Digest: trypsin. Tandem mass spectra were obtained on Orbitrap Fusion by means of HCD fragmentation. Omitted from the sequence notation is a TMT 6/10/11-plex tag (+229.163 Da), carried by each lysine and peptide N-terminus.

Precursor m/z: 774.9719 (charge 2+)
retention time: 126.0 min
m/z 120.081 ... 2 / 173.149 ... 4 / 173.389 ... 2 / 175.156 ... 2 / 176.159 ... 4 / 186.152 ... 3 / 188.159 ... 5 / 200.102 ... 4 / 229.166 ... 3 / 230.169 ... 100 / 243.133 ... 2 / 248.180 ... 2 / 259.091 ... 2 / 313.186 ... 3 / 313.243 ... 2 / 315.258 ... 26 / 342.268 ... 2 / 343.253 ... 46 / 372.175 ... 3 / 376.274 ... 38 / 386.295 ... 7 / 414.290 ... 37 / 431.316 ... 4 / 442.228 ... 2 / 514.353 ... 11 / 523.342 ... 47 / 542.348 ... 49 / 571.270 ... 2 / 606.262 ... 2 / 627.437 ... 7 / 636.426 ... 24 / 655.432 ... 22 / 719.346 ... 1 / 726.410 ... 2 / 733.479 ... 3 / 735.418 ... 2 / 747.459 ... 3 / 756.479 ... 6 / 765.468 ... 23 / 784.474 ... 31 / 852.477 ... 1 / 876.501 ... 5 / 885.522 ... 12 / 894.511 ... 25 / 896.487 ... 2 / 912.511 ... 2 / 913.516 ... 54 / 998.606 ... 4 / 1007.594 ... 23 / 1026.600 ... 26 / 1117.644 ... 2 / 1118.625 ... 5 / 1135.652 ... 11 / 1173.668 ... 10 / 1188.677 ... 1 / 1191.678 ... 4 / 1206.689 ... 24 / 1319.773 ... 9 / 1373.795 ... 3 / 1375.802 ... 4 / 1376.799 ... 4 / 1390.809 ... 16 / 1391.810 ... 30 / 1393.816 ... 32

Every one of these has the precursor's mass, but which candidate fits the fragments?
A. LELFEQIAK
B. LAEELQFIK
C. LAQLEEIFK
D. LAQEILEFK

(C)
Matches (b and y ions) = 4 for A, 8 for B, 16 for C and 12 for D.

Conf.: 99%
Labelled peaks: y1 376.27, y2 523.34, y3 636.43, y4 765.47, y5 894.51, y6 1007.59, y7 1135.65, y8 1206.69, b1 343.25, b2 414.29, b3 542.35, b4 655.43, b5 784.47, b6 913.52, b7 1026.60, b8 1173.67, y4-H2O 747.46, y5-H2O 876.50, y7-H2O 1117.64, y7-NH3 1118.63, y8-H2O 1188.68, b6-NH3 896.49, a1 315.26, a2 386.30, a3 514.35, a4 627.44, a5 756.48, a6 885.52, a7 998.61, AQ internal 200.10, LE internal 243.13, EE internal 259.09, AQL internal 313.19, LEE internal 372.18, AQLE internal 442.23, F immonium 120.08, whole tag 230.17